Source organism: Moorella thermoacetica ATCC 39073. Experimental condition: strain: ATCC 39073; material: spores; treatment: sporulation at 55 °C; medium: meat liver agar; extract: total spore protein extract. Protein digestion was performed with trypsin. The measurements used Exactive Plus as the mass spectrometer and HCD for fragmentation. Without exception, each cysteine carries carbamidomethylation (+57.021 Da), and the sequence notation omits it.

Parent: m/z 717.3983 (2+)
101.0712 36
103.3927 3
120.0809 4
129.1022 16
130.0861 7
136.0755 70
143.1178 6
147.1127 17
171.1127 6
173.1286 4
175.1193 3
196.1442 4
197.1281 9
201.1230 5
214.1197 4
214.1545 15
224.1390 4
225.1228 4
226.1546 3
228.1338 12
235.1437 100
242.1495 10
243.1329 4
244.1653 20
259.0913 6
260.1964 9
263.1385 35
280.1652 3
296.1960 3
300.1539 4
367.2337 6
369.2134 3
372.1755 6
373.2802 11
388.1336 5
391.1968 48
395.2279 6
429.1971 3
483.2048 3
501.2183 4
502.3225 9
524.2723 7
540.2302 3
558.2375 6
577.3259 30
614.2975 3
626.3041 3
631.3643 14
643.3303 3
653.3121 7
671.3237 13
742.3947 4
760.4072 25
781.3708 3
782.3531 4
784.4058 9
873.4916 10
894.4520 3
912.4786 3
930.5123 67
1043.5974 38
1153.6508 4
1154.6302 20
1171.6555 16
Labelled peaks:
- a2, 235.1437
- immonium Y, 136.0755
- y8, 930.5123
- b3, 391.1968
- y9, 1043.5974
- immonium Q, 101.0712
- b2, 263.1385
- y10-H2O++, 577.3259
- y6, 760.4072
- y10-NH3, 1154.6302
- y1, 147.1127
- y10, 1171.6555
- y1-H2O, 129.1022
- int(QL-CO), 214.1545
- y5, 631.3643
- int(VQ), 228.1338
- y3, 373.2802
- int(QL), 242.1495
- y7, 873.4916
- y2, 260.1964
- y4, 502.3225
- y1-NH3, 130.0861
- int(LG-CO), 143.1178
- int(EE), 259.0913
- int(LG), 171.1127
- int(LEE), 372.1755
- int(EEE), 388.1336
- y10-H2O, 1153.6508
- int(LEEE), 501.2183
- int(LE), 243.1329
- y6-H2O, 742.3947
- int(LE-H2O), 225.1228
- int(GLE), 300.1539
- int(GLEE), 429.1971
Matches:
* YVQLGLEEELLK - 99%
PTMs: none
Error: +0.5 ppm
Bonds covered: 10 of 11
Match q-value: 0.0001
Organism: Moorella thermoacetica
Measured neutral mass: 1432.782 Da
Residues whose order the peaks leave open: Y1-V2